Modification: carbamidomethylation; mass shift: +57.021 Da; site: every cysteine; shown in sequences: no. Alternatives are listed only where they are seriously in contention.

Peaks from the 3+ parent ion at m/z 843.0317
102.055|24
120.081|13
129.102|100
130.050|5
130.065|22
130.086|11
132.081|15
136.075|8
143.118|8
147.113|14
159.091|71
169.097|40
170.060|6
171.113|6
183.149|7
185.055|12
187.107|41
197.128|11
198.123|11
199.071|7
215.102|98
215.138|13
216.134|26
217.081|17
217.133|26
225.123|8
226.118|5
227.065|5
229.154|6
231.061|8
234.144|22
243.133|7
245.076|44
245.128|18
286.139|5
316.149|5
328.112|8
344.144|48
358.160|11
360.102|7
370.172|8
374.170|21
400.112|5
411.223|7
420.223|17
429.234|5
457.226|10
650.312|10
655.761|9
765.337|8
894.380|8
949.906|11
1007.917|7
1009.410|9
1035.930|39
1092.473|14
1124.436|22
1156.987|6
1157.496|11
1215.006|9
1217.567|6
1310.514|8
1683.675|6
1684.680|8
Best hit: VDELGDSKPFEWN[Deamidated]DEDTEWSK
Estimated confidence: 99%
Alternative assignments: none in contention
PTMs: deamidation on N13
Elemental formula: C111H155N25O43
Calculated mass: 2526.0711 Da
Explained intensity: 82%
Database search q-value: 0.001
What each peak is:
102.055|24 E immonium
120.081|13 F immonium
129.102|100 y1-18
130.050|5 ?
130.065|22 ?
130.086|11 y1-17
132.081|15 ?
136.075|8 ?
143.118|8 internal LG-28
147.113|14 y1
159.091|71 W immonium
169.097|40 ?
170.060|6 ?
171.113|6 internal LG
183.149|7 ?
185.055|12 ?
187.107|41 a2
197.128|11 ?
198.123|11 ?
199.071|7 internal DT-18
215.102|98 b2
215.138|13 internal EL-28
216.134|26 y2-18
217.081|17 internal DT
217.133|26 internal PF-28
225.123|8 internal EL-18
226.118|5 ?
227.065|5 internal DE-18
229.154|6 ?
231.061|8 internal N[Deamidated]D
234.144|22 y2
243.133|7 internal EL
245.076|44 internal DE
245.128|18 internal PF
286.139|5 internal LGD
316.149|5 a3
328.112|8 ?
344.144|48 b3
358.160|11 internal DEL
360.102|7 internal N[Deamidated]DE
370.172|8 ?
374.170|21 y6-18^2
400.112|5 ?
411.223|7 ?
420.223|17 y3
429.234|5 a4
457.226|10 b4
650.312|10 y5
655.761|9 y10^2
765.337|8 y6
894.380|8 y7
949.906|11 y15^2
1007.917|7 ?
1009.410|9 y8
1035.930|39 y17^2
1092.473|14 y18^2
1124.436|22 y9
1156.987|6 y19^2
1157.496|11 y19^2 iso1
1215.006|9 ?
1217.567|6 b11
1310.514|8 y10
1683.675|6 y13
1684.680|8 y13 iso1

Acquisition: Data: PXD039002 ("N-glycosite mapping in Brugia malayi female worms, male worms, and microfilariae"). Sample species: Brugia malayi. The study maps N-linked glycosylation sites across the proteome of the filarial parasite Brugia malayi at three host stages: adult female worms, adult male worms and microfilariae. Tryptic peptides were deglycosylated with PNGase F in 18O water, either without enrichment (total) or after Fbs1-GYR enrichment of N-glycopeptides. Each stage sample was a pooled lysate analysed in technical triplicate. Conditions of this sample: material: microfilariae; time: microfilariae; treatment: PNGase F deglycosylation in 18O water; extract: total tryptic peptides (no enrichment). The protein sample was treated with trypsin for digestion. Instrument: Q Exactive, HCD.